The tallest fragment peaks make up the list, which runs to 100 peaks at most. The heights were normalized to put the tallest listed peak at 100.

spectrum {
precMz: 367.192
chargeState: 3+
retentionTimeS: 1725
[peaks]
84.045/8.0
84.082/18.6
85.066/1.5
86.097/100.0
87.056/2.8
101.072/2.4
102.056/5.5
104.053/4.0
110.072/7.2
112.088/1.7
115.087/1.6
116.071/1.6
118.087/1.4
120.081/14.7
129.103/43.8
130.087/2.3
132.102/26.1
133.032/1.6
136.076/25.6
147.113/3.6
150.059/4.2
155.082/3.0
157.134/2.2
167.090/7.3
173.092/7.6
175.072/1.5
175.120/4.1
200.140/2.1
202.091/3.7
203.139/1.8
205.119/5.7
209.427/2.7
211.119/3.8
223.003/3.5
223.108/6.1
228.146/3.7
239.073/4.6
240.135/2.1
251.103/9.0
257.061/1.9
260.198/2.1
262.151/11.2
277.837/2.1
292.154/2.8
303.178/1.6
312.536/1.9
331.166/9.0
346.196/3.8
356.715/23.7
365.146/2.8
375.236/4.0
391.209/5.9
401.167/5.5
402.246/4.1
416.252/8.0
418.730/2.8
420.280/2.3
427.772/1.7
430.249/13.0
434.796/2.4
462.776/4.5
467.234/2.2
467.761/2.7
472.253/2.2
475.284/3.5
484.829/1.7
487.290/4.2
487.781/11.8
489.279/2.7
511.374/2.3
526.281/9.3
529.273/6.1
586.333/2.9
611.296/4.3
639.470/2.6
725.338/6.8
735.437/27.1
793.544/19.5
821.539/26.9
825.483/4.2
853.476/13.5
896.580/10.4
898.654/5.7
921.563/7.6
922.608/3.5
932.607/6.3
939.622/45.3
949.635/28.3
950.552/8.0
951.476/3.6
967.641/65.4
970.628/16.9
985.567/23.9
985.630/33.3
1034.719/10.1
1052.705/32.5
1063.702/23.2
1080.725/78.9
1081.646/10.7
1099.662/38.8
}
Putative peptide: ARYYGNISR - 99%
Formula: C48H74N16O14
Cleavages seen: 6 of 8
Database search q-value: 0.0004
Protein's organism: Homo sapiens
Precursor neutral mass: 1098.554 Da
Order taken from the database: A1-R2, Y4-G5
Fragment ions: y1 (175.120), y2 (262.151), y3 (375.236), y4 (489.279), b2 (228.146), b3 (391.209), b5 (611.296), b6 (725.338), y4-NH3 (472.253), y5-NH3 (529.273), b2-NH3 (211.119), L/I immonium (86.097), N immonium (87.056), R-NH3 immonium (112.088), Y immonium (136.076)

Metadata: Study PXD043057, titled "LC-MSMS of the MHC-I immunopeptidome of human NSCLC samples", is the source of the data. Origin (species): Homo sapiens. Sample details: material: lung tumor tissue; clinical group: non-small cell lung carcinoma; extract: MHC class I immunoprecipitation (W6/32), eluted peptides. No protease step here; the peptides were measured undigested. Instrument used: orbitrap.